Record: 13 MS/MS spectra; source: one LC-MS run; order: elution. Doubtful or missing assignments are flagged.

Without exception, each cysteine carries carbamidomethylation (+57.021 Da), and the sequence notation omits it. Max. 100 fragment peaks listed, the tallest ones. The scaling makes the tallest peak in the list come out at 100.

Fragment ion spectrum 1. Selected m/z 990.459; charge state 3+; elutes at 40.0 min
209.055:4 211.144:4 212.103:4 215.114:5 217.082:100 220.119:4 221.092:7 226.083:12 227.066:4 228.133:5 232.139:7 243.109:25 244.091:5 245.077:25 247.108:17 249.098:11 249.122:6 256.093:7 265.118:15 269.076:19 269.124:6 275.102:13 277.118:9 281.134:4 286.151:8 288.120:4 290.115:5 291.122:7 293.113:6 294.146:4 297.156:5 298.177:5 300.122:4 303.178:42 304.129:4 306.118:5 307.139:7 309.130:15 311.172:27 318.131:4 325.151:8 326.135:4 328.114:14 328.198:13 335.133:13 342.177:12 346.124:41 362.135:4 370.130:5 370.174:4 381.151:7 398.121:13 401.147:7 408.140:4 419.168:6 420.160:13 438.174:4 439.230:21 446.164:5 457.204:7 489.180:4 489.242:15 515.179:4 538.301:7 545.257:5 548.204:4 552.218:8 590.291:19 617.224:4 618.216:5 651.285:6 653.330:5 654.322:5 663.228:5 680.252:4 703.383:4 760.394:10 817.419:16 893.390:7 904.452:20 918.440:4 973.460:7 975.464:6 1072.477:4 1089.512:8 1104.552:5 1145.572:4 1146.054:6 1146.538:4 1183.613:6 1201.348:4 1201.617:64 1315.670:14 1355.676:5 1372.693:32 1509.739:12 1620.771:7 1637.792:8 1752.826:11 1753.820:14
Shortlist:
1. TDEYGNPVNQVDQHGNPISSGGLTGEAGR (0.99)
Peak labels: 217.082 -> b2, 1201.617 -> y13, 303.178 -> y3, 346.124 -> b3, 1372.693 -> y15, 311.172 -> internal-NPV, 243.109 -> internal-NQ, 245.077 -> internal-DE, 439.230 -> internal-PVNQ, 904.452 -> y10, 590.291 -> y6, 817.419 -> y9, 265.118 -> internal-EY-CO, 309.130 -> internal-HGN, 489.242 -> y5, 1315.670 -> y14, 1753.820 -> y18 13C, 328.114 -> b3-H2O, 335.133 -> internal-YGN, 275.102 -> internal-EY-H2O, 1509.739 -> y16, 342.177 -> internal-VNQ, 1752.826 -> y18, 760.394 -> y8, 286.151 -> y3-NH3, 1637.792 -> y17, 221.092 -> internal-YG, 973.460 -> y11-H2O, 232.139 -> y2, 538.301 -> internal-PVNQV, 381.151 -> internal-DQH, 1620.771 -> y17-NH3, 457.204 -> internal-NQVD, 1183.613 -> y13-H2O, 269.124 -> internal-GNP, 293.113 -> internal-EY, 298.177 -> internal-PIS, 244.091 -> internal-DQ, 1104.552 -> y12, 663.228 -> b6-NH3, 1355.676 -> y15-NH3, 215.114 -> y2-NH3, 653.330 -> internal-PVNQVD, 228.133 -> internal-QV, 918.440 -> y27+++, 680.252 -> b6, 1145.572 -> y23++, 408.140 -> internal-DEY, 438.174 -> internal-DQHG, 212.103 -> internal-NP, 548.204 -> b5-H2O, 227.066 -> internal-DE-H2O, 288.120 -> internal-TGE, 211.144 -> internal-PI, 318.131 -> a3, 703.383 -> y7

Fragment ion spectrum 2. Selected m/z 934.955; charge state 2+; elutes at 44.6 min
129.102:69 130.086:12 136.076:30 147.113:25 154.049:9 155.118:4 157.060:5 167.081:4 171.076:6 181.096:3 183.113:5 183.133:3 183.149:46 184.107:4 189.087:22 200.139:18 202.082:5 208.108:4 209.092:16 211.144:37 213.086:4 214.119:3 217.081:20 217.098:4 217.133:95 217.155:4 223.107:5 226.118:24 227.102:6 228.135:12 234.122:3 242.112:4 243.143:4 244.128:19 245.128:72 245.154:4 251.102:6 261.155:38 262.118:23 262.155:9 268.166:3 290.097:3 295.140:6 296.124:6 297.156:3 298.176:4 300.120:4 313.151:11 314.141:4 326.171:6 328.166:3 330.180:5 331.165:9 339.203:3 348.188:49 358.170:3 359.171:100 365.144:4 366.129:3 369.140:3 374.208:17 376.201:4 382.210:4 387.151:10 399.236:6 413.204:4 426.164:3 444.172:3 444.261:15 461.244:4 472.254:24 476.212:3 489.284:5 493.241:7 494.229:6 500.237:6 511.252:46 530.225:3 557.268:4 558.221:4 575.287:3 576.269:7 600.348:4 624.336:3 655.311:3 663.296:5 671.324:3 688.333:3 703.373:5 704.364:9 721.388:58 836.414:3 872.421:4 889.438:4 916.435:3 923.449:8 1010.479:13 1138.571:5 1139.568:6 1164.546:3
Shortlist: not identified

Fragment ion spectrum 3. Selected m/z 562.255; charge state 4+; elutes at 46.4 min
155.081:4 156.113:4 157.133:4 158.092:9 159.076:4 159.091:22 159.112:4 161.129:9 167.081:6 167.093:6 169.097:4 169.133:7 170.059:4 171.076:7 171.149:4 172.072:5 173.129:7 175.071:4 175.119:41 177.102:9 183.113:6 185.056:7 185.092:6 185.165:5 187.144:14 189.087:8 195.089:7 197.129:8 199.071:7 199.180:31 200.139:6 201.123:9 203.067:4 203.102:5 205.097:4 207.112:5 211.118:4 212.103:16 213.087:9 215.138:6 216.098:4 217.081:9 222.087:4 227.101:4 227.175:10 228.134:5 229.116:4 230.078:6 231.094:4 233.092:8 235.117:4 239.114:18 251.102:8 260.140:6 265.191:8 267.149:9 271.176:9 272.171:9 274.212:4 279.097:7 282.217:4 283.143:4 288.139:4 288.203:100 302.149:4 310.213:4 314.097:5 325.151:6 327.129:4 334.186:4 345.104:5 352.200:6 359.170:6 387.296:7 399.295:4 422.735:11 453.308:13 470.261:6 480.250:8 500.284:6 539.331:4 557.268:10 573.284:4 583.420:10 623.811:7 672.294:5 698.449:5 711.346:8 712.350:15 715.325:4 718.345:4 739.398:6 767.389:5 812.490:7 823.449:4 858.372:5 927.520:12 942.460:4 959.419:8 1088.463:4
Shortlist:
1. YDSEAGFTETWDSTRPDLR (0.90)
Peak labels: 288.203 -> y2, 175.119 -> y1, 159.091 -> imm. W, 422.735 -> y7++, 158.092 -> y1-NH3, 271.176 -> y2-NH3, 480.250 -> y8++, 251.102 -> a2, 279.097 -> b2, 623.811 -> y10++, 500.284 -> y4, 942.460 -> y8-NH3, 573.284 -> y9++

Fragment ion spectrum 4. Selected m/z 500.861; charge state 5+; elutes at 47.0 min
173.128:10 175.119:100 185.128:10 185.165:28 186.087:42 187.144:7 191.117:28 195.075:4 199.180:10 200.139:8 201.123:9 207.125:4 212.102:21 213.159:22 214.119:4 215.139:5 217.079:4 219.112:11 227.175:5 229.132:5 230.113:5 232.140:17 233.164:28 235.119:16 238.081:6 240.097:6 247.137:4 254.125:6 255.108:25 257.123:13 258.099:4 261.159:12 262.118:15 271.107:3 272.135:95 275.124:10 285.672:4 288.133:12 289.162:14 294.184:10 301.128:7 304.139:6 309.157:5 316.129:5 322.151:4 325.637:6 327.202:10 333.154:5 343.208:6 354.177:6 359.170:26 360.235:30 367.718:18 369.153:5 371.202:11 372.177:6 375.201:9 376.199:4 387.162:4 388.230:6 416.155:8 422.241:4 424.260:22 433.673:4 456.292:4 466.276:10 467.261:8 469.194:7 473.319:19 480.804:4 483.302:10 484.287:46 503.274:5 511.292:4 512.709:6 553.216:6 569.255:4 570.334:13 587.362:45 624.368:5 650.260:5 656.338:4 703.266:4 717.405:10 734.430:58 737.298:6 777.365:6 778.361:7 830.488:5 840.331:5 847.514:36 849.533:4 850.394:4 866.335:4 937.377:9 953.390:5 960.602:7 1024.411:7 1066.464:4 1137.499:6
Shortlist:
1. ANAFLSPHHYDSEAILFNIKGR (0.99)
Peak labels: 175.119 -> y1, 734.430 -> y6, 587.362 -> y5, 186.087 -> b2, 847.514 -> y7, 360.235 -> y3, 424.260 -> y7++, 473.319 -> y4, 367.718 -> y6++, 232.140 -> y2, 257.123 -> b3, 570.334 -> y5-NH3, 294.184 -> y5++, 717.405 -> y6-NH3, 375.201 -> internal-LFN, 416.155 -> internal-HYD, 960.602 -> y8, 240.097 -> b3-NH3, 553.216 -> internal-HHYD, 343.208 -> y3-NH3, 372.177 -> internal-PHH, 737.298 -> internal-PHHYDS, 304.139 -> internal-SPH-H2O, 229.132 -> a3, 830.488 -> y7-NH3, 333.154 -> internal-NAF, 285.672 -> y5-NH3++, 456.292 -> y4-NH3, 387.162 -> b4-NH3, 322.151 -> internal-SPH, 480.804 -> y8++

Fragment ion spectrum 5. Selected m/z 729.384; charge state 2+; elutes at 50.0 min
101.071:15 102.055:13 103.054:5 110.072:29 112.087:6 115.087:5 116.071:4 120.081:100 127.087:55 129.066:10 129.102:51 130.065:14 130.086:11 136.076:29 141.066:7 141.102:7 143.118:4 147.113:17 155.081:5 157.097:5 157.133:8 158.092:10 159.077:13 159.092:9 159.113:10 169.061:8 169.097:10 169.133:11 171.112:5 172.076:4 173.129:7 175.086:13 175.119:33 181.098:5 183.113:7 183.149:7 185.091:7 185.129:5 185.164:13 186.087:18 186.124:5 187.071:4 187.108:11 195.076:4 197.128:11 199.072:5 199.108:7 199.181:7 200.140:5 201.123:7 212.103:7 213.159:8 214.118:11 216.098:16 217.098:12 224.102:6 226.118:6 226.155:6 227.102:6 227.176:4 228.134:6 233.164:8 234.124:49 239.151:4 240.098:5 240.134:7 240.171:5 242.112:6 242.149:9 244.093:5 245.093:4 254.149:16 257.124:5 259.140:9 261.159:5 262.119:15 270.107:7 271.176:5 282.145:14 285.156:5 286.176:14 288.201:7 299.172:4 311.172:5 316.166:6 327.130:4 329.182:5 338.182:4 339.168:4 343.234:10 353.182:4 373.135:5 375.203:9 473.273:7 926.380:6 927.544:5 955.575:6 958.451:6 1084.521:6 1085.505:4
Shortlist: unassigned

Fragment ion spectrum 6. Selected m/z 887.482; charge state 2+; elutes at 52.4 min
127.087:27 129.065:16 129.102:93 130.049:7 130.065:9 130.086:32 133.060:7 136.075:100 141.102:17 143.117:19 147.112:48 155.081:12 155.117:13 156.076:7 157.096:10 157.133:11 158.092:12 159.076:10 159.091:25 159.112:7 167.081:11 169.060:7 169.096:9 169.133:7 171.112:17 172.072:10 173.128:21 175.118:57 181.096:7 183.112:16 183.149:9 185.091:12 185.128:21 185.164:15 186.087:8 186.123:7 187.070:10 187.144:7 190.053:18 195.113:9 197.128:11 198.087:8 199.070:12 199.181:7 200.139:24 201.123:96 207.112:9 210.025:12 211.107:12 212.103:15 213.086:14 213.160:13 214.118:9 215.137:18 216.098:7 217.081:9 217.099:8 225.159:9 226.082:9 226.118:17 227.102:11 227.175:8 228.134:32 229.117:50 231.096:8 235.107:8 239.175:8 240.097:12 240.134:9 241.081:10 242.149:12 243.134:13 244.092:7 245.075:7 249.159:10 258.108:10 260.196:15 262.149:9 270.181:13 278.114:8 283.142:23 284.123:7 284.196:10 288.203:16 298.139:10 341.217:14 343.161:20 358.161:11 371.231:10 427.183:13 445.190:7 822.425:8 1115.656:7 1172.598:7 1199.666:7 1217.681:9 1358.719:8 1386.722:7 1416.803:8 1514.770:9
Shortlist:
1. DLESLTLDRETLQLK (0.99)
Peak labels: 201.123 -> a2, 129.102 -> y1-H2O, 229.117 -> b2, 147.112 -> y1, 130.086 -> y1-NH3, 260.196 -> y2, 427.183 -> b4-H2O, 211.107 -> b2-H2O, 358.161 -> b3, 371.231 -> y3-NH3, 1514.770 -> b13, 1416.803 -> y12, 1358.719 -> a12, 445.190 -> b4, 1199.666 -> y10-NH3, 1386.722 -> b12, 1115.656 -> y9

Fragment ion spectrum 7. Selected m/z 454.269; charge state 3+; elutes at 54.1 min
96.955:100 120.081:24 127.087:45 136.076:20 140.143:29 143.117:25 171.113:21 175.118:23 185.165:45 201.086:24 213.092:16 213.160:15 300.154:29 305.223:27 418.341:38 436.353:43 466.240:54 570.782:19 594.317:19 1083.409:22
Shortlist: not identified

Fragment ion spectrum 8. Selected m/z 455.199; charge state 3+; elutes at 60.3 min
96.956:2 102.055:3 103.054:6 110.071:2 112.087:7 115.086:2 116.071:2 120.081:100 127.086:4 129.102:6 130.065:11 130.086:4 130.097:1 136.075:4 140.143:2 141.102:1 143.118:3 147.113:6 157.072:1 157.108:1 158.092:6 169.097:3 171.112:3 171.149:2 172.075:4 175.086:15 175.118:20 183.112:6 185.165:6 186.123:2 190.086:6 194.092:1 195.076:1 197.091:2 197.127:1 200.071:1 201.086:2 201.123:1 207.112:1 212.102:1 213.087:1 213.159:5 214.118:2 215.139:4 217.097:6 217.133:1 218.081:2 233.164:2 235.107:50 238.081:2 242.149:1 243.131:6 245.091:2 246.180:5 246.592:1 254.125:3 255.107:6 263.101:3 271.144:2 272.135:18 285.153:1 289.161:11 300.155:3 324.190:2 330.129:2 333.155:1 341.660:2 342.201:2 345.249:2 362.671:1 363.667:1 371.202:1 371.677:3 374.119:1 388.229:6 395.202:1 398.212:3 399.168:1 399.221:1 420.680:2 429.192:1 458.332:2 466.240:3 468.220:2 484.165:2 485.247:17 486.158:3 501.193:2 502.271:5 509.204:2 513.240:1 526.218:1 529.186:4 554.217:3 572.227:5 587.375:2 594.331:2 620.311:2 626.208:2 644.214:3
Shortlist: no peptide assigned

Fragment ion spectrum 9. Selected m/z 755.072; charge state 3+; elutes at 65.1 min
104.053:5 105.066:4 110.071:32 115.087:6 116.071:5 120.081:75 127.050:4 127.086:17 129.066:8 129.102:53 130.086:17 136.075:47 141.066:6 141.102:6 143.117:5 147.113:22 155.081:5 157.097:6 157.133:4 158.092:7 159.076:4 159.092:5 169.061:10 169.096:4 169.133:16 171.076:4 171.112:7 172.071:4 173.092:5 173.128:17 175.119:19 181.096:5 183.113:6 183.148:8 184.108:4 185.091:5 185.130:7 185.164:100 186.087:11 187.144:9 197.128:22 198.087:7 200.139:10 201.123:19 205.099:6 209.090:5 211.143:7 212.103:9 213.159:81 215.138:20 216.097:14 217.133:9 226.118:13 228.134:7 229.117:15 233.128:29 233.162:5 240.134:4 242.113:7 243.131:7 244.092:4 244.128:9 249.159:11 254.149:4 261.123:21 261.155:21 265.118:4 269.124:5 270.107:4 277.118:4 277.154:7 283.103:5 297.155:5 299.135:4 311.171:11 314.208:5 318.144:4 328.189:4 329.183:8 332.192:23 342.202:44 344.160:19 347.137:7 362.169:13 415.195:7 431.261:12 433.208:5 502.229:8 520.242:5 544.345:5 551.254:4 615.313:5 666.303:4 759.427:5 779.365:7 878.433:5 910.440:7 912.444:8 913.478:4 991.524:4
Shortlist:
1. LVEIPYTASLGQTMNTLVANK (0.90)
Peak labels: 185.164 -> a2, 213.159 -> b2, 129.102 -> y1-H2O, 136.075 -> imm. Y, 342.202 -> b3, 332.192 -> y3, 147.113 -> y1, 261.155 -> y2, 344.160 -> internal-PYT-H2O, 130.086 -> y1-NH3, 362.169 -> internal-PYT, 431.261 -> y4, 311.171 -> internal-NTL-H2O, 244.128 -> y2-NH3, 329.183 -> internal-NTL, 347.137 -> internal-TMN, 433.208 -> internal-PYTA, 544.345 -> y5, 314.208 -> a3, 104.053 -> imm. M, 520.242 -> internal-PYTAS, 991.524 -> y9

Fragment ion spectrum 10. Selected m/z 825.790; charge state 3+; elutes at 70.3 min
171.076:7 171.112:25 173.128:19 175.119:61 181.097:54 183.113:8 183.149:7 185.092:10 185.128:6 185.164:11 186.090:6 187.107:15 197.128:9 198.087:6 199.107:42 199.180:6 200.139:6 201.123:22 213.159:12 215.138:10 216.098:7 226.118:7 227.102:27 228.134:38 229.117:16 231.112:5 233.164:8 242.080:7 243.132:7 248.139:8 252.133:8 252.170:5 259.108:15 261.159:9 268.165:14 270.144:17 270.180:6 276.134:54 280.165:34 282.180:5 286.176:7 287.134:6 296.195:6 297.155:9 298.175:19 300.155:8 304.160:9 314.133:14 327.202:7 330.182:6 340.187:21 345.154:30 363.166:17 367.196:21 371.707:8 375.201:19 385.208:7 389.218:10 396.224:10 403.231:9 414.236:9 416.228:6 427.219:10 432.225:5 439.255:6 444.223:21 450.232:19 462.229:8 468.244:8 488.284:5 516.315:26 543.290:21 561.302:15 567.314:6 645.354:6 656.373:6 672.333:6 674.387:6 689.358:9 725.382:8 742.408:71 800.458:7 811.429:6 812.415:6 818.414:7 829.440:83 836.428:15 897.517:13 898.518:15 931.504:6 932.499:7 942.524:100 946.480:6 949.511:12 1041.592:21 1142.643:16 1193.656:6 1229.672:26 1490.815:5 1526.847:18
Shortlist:
1. FQSVVQFIPTVSTVLSPEIVER (0.99)
Peak labels: 942.524 -> y8, 829.440 -> y7, 742.408 -> y6, 175.119 -> y1, 181.097 -> internal-PT-H2O, 276.134 -> b2, 199.107 -> internal-PT, 228.134 -> internal-VQ, 280.165 -> internal-PTV-H2O, 345.154 -> b3-H2O, 227.102 -> internal-PE, 1229.672 -> y11, 516.315 -> y4, 171.112 -> internal-PT-CO, 201.123 -> internal-TV, 444.223 -> b4-H2O, 1041.592 -> y9, 340.187 -> internal-PEI, 543.290 -> b5-H2O, 375.201 -> internal-VQF, 298.175 -> internal-PTV, 173.128 -> internal-TV-CO, 1526.847 -> y14, 363.166 -> b3, 229.117 -> internal-VE, 1142.643 -> y10, 561.302 -> b5, 259.108 -> b2-NH3, 187.107 -> internal-SV, 836.428 -> b7, 314.133 -> internal-SPE, 268.165 -> internal-SVV-H2O, 949.511 -> b8, 213.159 -> internal-VL, 185.164 -> internal-VL-CO, 215.138 -> internal-EI-CO, 427.219 -> internal-LSPE, 185.092 -> internal-SP, 389.218 -> internal-QFI, 261.159 -> internal-FI, 403.231 -> y3, 304.160 -> y2, 414.236 -> internal-QSVV, 689.358 -> b6, 183.113 -> internal-TV-H2O, 725.382 -> y6-NH3, 462.229 -> b4, 248.139 -> a2, 371.707 -> y6++, 233.164 -> internal-FI-CO, 243.132 -> internal-EI, 818.414 -> b7-H2O, 385.208 -> internal-PTVS, 327.202 -> internal-VVQ, 286.176 -> internal-SVV, 216.098 -> internal-QS, 439.255 -> internal-PEIV, 198.087 -> internal-QS-H2O, 931.504 -> b8-H2O, 672.333 -> b6-NH3, 812.415 -> y7-NH3, 287.134 -> y2-NH3, 645.354 -> y5, 200.139 -> internal-VQ-CO, 811.429 -> y7-H2O, 488.284 -> internal-VQFI

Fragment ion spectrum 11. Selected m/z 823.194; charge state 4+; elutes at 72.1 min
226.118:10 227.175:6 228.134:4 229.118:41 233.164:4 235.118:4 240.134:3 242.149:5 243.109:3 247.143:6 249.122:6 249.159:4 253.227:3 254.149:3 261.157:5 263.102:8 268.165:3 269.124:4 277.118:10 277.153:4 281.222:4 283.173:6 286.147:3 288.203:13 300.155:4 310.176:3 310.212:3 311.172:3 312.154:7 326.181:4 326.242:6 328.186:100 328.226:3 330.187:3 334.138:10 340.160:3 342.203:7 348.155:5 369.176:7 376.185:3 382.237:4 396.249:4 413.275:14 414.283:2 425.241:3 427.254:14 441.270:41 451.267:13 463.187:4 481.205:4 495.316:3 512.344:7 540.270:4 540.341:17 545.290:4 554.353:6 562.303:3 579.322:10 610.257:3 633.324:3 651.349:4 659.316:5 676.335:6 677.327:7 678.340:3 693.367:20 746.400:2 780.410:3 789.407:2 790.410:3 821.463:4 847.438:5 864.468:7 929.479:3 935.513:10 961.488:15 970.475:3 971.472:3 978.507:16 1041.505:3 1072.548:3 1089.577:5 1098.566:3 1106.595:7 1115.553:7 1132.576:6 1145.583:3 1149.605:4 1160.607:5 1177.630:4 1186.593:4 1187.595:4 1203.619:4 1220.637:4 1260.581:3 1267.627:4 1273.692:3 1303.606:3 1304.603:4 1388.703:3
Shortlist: unassigned

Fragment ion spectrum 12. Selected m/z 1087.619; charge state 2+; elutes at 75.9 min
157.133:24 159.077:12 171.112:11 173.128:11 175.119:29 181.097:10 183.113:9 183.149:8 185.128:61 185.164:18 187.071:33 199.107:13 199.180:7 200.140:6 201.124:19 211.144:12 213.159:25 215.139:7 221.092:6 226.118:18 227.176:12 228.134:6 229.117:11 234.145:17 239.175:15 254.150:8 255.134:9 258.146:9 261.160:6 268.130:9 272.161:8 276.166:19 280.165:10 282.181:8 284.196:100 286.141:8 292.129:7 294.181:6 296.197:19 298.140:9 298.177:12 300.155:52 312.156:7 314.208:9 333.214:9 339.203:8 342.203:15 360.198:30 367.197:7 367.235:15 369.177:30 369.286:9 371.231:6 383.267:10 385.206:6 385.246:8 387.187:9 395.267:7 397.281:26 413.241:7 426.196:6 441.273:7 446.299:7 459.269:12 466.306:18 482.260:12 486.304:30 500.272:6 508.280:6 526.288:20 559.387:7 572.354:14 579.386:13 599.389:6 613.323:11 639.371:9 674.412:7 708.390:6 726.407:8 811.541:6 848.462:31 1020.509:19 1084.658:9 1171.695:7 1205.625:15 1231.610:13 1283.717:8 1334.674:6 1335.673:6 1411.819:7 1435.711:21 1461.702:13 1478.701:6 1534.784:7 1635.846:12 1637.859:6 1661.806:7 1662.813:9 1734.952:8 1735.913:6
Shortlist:
1. DALLSLGYAVSPTVLDLLVSK (0.90)
Peak labels: 300.155 -> b3, 187.071 -> b2, 234.145 -> y2, 482.260 -> b5-H2O, 159.077 -> a2, 1084.658 -> y10, 333.214 -> y3, 385.246 -> a4, 272.161 -> a3, 446.299 -> y4, 413.241 -> b4, 1171.695 -> y11, 559.387 -> y5, 674.412 -> y6, 500.272 -> b5

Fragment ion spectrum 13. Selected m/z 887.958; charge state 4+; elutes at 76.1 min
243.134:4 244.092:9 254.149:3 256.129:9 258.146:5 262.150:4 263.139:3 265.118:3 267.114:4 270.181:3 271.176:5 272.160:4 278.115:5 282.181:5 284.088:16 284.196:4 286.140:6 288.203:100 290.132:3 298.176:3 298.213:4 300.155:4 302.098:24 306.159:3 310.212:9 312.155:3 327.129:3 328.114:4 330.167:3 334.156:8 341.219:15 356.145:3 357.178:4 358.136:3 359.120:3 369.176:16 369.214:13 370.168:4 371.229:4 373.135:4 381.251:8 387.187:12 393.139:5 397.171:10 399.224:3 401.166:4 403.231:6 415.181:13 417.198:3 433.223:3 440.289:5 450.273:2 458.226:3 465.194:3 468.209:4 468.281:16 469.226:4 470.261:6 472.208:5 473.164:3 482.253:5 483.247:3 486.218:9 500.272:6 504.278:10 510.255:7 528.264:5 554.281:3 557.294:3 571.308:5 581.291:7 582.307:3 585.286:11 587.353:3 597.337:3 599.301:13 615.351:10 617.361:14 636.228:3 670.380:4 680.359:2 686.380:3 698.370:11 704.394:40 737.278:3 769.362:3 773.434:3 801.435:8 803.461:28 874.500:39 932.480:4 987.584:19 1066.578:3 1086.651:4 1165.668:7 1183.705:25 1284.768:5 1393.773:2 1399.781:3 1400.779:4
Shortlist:
1. EGDIIAVPTGIVFWMYNDQDTPVIAVSLTDIR (0.99)
Peak labels: 288.203 -> y2, 704.394 -> y6, 874.500 -> y8, 803.461 -> y7, 1183.705 -> y11, 302.098 -> b3, 987.584 -> y9, 468.281 -> internal-PTGIV, 284.088 -> b3-H2O, 617.361 -> y5, 369.214 -> internal-AVPT, 415.181 -> b4, 599.301 -> b6, 387.187 -> a4, 698.370 -> b7, 615.351 -> internal-PTGIVF, 504.278 -> y4, 397.171 -> b4-H2O, 310.212 -> internal-PVI, 256.129 -> internal-PTG, 244.092 -> internal-DQ, 334.156 -> internal-FW, 381.251 -> internal-IAVP, 510.255 -> b5-H2O, 581.291 -> b6-H2O, 403.231 -> y3, 286.140 -> internal-GDI, 500.272 -> a5, 271.176 -> y2-NH3, 571.308 -> a6, 258.146 -> internal-AVS, 528.264 -> b5, 393.139 -> internal-YND, 278.115 -> internal-YN, 1086.651 -> y10, 371.229 -> internal-TGIV, 284.196 -> internal-IAV, 298.213 -> internal-IIA, 670.380 -> a7, 1400.779 -> y13 13C, 272.160 -> internal-TGI, 686.380 -> y6-H2O, 399.224 -> internal-GDII, 433.223 -> internal-VFW, 254.149 -> internal-TGI-H2O, 358.136 -> internal-NDQ, 1066.578 -> b11, 306.159 -> internal-FW-CO, 473.164 -> internal-NDQD, 270.181 -> internal-GIV, 330.167 -> internal-LTD, 359.120 -> internal-DQD, 465.194 -> internal-FWM, 312.155 -> internal-LTD-H2O, 298.176 -> internal-VPT, 1399.781 -> y13, 417.198 -> internal-SLTD, 680.359 -> b7-H2O

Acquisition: The digestion used trypsin. Fragmentation method: HCD.